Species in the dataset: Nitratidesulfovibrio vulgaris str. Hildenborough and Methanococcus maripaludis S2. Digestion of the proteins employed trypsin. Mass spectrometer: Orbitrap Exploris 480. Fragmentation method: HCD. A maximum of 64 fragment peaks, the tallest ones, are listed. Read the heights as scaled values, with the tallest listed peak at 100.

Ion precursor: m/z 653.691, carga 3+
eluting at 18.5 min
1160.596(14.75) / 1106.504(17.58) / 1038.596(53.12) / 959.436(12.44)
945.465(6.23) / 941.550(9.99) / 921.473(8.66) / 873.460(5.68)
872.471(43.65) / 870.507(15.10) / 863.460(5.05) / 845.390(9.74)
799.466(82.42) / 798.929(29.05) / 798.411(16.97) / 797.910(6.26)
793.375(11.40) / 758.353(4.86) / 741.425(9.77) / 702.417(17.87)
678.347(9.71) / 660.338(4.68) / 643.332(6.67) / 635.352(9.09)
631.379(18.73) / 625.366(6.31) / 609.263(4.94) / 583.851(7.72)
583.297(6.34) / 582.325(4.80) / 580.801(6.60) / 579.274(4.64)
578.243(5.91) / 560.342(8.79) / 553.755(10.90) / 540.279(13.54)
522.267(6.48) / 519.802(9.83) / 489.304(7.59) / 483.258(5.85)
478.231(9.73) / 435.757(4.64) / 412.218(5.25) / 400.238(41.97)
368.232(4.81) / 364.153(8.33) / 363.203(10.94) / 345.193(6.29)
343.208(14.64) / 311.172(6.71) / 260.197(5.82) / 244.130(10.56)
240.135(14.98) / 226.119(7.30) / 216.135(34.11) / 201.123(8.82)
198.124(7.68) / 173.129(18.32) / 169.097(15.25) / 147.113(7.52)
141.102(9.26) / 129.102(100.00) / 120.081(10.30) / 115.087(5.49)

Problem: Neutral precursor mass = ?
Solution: 1958.051 Da, where the mass equals 3 times (m/z − 1.00728).

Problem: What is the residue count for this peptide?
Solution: The peptide is 19 residues long.

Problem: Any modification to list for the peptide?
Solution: No reportable modification.

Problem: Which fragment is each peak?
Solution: y1 (147.113); y2 (260.197); y4 (489.304); y5 (560.342); y6 (631.379); y7 (702.417); y8 (799.466); y8 2+ (400.238); y9 (870.507); y9 2+ (435.757); y10 (941.550); y11 (1038.596); y11 2+ (519.802); y12 2+ (583.851); y15 2+ (741.425); y16 2+ (798.929); y17 2+ (872.471); b2 (216.135); b3 (363.203); b4 (478.231); b5 (579.274); b6 (678.347); b7 (793.375); b8 (921.473); b11 (1160.596); b11 2+ (580.801); y1-H2O (129.102); y17-H2O 2+ (863.460); b2-H2O (198.124); b3-H2O (345.193); b6-H2O (660.338); internal PA-CO (141.102); internal PA (169.097); internal TV-CO (173.129); internal TV (201.123); internal PAA (240.135); internal DK (244.130); internal AAPA (311.172); internal FDT (364.153); internal KPAA (368.232); internal DKPA (412.218); internal PAAATQ (540.279); immonium F (120.081)

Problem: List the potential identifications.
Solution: SKFDTVDKPAAPAAATQLK
Conf.: secure, 99%

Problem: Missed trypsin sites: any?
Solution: Yes, 1; the enzyme did not cut after K2.

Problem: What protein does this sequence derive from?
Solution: S-layer protein (slp, Q6M088, Methanococcus maripaludis), residues 323 to 341.

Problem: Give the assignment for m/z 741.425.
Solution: The ion y15 2+ accounts for m/z 741.425: the last 15 residues (TVDKPAAPAAATQLK), charge 2+.